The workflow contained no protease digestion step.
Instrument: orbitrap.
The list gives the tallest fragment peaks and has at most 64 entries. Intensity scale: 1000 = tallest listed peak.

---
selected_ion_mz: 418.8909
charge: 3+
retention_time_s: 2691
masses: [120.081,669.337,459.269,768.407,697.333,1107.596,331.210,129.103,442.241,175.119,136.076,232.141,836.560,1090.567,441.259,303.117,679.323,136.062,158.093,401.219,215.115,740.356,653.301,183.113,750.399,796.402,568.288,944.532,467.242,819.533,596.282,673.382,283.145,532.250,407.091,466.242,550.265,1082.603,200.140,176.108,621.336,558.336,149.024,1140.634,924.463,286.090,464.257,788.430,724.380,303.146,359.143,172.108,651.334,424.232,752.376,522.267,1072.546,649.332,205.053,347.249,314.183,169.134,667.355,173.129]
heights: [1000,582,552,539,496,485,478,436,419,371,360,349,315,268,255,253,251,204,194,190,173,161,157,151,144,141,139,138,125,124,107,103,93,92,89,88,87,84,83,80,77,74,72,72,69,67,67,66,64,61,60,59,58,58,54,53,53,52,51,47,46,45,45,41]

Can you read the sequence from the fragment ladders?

A neutral mass of 1253.651 Da follows from the precursor at m/z 418.8909 with charge 3+.

The y series goes from the C-terminus, and its starting value is water plus a proton (19.018):
y1 175.119: +156.101 = R
y2 232.141: +57.022 = G
y3 331.210: +99.069 = V
y4 459.269: +128.059 = Q
y5 558.336: +99.067 = V
y7 788.430: +230.094 = a gap that fits E + T, or M + V (order open)
y8 944.532: +156.102 = R
y9 1107.596: +163.064 = Y
MH+ exceeds the last y ion by 147.06, corresponding to F

For the b series, read from the N-terminus and start from a proton (1.007):
b? 467.242: +466.235 = residues not identified by this step
b? 596.282: +129.040 = E
b? 697.333: +101.051 = T
b? 796.402: +99.069 = V
b? 924.463: +128.061 = Q
The gap from the last b ion to the whole peptide (MH+, less water) is 312.18, which corresponds to perhaps R + R

The assignment is FYRETVQVGR, and calculation gives its mass as 1253.652 Da.

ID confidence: firm, 99%
Interpreted peaks: 175.119 [y_1], 232.141 [y_2], 331.210 [y_3], 459.269 [y_4], 558.336 [y_5], 788.430 [y_7], 944.532 [y_8], 1107.596 [y_9], 467.242 [b_3], 596.282 [b_4], 697.333 [b_5], 796.402 [b_6], 924.463 [b_7], 158.093 [y_1-17], 215.115 [y_2-17], 314.183 [y_3-17], 441.259 [y_4-18], 442.241 [y_4-17], 464.257 [y_8-17^2], 1090.567 [y_9-17], 679.323 [b_5-18], 283.145 [a_2], 568.288 [a_4], 669.337 [a_5], 768.407 [a_6], 550.265 [int. YRET], 120.081 [Imm-F], 136.076 [Imm-Y]